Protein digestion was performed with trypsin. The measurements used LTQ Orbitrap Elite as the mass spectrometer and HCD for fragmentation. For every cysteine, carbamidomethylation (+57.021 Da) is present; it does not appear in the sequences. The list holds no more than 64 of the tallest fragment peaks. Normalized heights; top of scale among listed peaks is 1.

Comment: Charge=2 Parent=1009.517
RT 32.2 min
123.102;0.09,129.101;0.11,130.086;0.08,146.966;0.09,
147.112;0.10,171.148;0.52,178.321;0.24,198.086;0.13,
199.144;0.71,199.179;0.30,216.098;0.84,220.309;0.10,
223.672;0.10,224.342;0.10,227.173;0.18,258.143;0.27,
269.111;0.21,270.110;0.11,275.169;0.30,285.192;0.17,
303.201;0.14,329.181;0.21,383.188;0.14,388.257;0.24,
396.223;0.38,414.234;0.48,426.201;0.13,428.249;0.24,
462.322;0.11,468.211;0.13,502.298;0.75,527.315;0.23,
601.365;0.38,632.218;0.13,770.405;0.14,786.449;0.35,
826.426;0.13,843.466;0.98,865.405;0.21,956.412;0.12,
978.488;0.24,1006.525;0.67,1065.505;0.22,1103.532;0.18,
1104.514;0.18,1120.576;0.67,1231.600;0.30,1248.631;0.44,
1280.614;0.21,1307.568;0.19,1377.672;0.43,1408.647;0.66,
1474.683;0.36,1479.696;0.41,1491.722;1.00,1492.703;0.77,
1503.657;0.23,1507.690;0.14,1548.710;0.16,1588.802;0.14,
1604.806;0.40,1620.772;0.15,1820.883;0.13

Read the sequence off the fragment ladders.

Neutral mass 2017.019 Da (precursor m/z 1009.517, 2+).

y series | from C-terminus | start H2O + H+ (19.018):
y1 147.112: +128.094 = K
y2 275.169: +128.057 = Q
y3 388.257: +113.088 = L/I
y4 502.298: +114.041 = N
y5 601.365: +99.067 = V
y7 786.449: +185.084 = possibly A + N, or G + Q
y8 843.466: +57.017 = G
y9 1006.525: +163.059 = Y
y10 1120.576: +114.051 = N
y11 1248.631: +128.055 = Q
y12 1377.672: +129.041 = E
y13 1491.722: +114.050 = N
y14 1604.806: +113.084 = L/I
From the final y ion to the full peptide (MH+): 413.22 = unidentified residues

b-ion ladder, read starting at the N-terminus, from a single proton (1.007):
b2 199.144: +198.137 = perhaps V + V
b4 414.234: +215.090 = possibly N + T, or Q + S
b5 527.315: +113.081 = L/I
b7 770.405: +243.090 = possibly D + Q, or E + N, or G + W

Sequence with mass gaps: <198.137><215.090>LNEQNYG<185.084>VNLQK. Leu and Ile weigh the same, so both are written L.

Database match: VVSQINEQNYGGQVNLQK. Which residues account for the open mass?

The gap of 198.137 is VV, calculated 198.137.
The gap of 215.090 is SQ, calculated 215.091.
The gap of 185.084 is GQ, calculated 185.080.
Peptide mass: 2017.023 Da (calculated).

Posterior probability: 0.99
Marked peaks: y1-18 129.101; y1-17 130.086; y1 147.112; a2 171.148; internal SQ-18 198.086; b2 199.144; internal SQ 216.098; y2-17 258.143; y2 275.169; internal SQI 329.181; y3 388.257; b4-18 396.223; b4 414.234; internal VSQI 428.249; y4 502.298; b5 527.315; y5 601.365; b7 770.405; y7 786.449; y8 843.466; y9 1006.525; y10-17 1103.532; y10 1120.576; y11-17 1231.600; y11 1248.631; y12 1377.672; y13-17 1474.683; y13 1491.722; y14 1604.806